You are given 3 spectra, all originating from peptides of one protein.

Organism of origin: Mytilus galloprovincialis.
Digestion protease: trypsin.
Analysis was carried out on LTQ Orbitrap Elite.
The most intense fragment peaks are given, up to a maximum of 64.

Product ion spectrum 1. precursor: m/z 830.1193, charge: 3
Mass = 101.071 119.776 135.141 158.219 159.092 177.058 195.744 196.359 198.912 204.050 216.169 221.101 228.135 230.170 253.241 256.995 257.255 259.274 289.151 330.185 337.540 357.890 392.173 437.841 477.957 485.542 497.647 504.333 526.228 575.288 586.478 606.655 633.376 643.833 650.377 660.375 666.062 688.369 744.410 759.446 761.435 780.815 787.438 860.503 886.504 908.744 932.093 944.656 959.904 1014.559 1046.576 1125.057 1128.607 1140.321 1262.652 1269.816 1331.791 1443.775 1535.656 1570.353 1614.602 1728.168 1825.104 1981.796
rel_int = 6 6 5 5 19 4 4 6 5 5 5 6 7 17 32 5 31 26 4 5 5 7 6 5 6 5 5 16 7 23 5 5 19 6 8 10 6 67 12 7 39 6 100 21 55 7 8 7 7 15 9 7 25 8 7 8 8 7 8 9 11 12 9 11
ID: [TMT6plex]-ESELVVQNVNTWVQEQK[TMT6plex]
Assignment confidence: near certain, 99%
Matched peaks: imm(Q) (101.071) | imm(W) (159.092) | int VQ (228.135) | cleaved tag (230.170) | y2 (504.333) | b3 (575.288) | y3 (633.376) | a4 (660.375) | b4 (688.369) | y4-NH3 (744.410) | a5 (759.446) | y4 (761.435) | b5 (787.438) | y5 (860.503) | b6 (886.504) | b7 (1014.559) | y6 (1046.576) | b8 (1128.607)

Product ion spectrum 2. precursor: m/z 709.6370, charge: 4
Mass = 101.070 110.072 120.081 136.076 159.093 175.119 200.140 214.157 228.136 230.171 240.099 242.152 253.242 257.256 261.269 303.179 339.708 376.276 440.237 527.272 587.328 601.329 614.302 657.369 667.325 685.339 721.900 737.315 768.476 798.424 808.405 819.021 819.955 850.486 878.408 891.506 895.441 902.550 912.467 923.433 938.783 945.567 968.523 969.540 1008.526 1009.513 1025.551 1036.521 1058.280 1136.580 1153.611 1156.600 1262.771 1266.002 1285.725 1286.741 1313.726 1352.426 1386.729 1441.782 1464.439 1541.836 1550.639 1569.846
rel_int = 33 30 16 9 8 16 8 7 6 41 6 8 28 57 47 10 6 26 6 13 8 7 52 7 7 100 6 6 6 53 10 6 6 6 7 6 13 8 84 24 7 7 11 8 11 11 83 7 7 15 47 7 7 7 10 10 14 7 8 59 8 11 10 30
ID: [TMT6plex]-EIDRLEQSIQQLQLNLASSHQR
Assignment confidence: near certain, 99%
Matched peaks: imm(Q) (101.070) | imm(H) (110.072) | y1 (175.119) | int LN-CO (200.140) | int IQ-CO (214.157) | int LN (228.136) | cleaved tag (230.171) | int IQ (242.152) | y2 (303.179) | y3 (440.237) | y4 (527.272) | b3 (587.328) | y5 (614.302) | b9 2+ (657.369) | y6-H2O (667.325) | y6 (685.339) | y7 (798.424) | y8-NH3 (895.441) | y8 (912.467) | b6-NH3 (968.523) | y9-NH3 (1008.526) | y9 (1025.551) | y10-NH3 (1136.580) | y10 (1153.611) | b9 (1313.726) | b10 (1441.782) | b11 (1569.846)

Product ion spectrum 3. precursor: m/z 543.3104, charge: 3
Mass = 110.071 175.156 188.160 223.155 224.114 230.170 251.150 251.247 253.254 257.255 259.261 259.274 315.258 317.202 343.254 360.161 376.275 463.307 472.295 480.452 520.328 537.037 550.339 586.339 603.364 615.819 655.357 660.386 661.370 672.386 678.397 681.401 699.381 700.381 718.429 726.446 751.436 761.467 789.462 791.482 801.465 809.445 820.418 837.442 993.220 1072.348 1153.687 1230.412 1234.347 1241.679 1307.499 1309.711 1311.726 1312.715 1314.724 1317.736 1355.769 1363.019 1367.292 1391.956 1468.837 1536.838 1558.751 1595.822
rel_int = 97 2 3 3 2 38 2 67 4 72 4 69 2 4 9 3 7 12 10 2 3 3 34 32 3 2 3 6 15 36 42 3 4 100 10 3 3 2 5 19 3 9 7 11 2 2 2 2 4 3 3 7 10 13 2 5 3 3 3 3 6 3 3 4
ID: [TMT6plex]-LENNHLQSSK[TMT6plex]
Assignment confidence: near certain, 99%
Matched peaks: imm(H) (110.071) | y2-H2O 2+ (223.155) | cleaved tag (230.170) | int HL (251.150) | a1 (315.258) | b1 (343.254) | y1 (376.275) | y2 (463.307) | b2 (472.295) | y3 (550.339) | b3 (586.339) | y4-H2O (660.386) | y4-NH3 (661.370) | a4 (672.386) | y4 (678.397) | b4 (700.381) | y5 (791.482) | a5 (809.445) | b5-NH3 (820.418) | b5 (837.442)

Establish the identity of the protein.
Golgin subfamily B member 1 (MGAL_10B045670, A0A8B6HSS0).